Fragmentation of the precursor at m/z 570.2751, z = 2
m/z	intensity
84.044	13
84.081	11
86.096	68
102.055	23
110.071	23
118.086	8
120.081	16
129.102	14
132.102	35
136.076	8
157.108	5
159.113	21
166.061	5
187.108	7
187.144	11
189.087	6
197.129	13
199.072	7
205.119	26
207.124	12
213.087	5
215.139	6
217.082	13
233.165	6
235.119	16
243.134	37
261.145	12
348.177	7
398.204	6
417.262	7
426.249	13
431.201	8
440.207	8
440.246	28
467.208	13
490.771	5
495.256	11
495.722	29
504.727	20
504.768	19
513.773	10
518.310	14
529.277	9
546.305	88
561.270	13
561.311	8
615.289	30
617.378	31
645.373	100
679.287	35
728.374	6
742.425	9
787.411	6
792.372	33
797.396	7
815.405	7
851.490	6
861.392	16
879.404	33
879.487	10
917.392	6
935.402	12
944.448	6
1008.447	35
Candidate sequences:
* RM(ox)YPDLSEL (99%)
Modified residues: oxidation on M2; Calculated mass: 1138.5329 Da; Precursor mass error: +2.4 ppm; Protein's organism: Homo sapiens
Assignments: Imm-E-H2O = 84.044, Imm-L/I = 86.096, Imm-E = 102.055, y1 = 132.102, Imm-Y = 136.076, y2-H2O = 243.134, y2 = 261.145, y3 = 348.177, b7-H2O++ = 431.201, b7++ = 440.207, b3 = 467.208, b8-H2O++ = 495.722, b8++ = 504.727, prec-H2O++ = 561.270, b5-CH4SO = 615.289, b5 = 679.287, b6-CH4SO = 728.374, b6 = 792.372, b7-CH4SO = 815.405, b7-H2O = 861.392, b7 = 879.404, b8-CH4SO = 944.448, b8 = 1008.447
Probable second peptide in the scan: RLFEVPHEL, charge 2, m/z 570.31; its peaks: y3 = 398.204, b3 = 417.262, y4 = 495.256, b4 = 546.305, b5 = 645.373, b6 = 742.425, b7 = 879.487

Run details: Source species: Homo sapiens. Conditions of this sample: run type: fraction series; strain: SK-N-MC expressing HLA-A*02:01; material: cells; health: Ewing sarcoma; treatment: interferon gamma; dose: 100 IU/mL; time: 24 h; extract: HLA class I peptides (bb7.2 immunoprecipitation); fraction: 4. The spectra come from peptides that were not subjected to protease digestion. The instrument in this experiment was Orbitrap Fusion; ions were fragmented by HCD.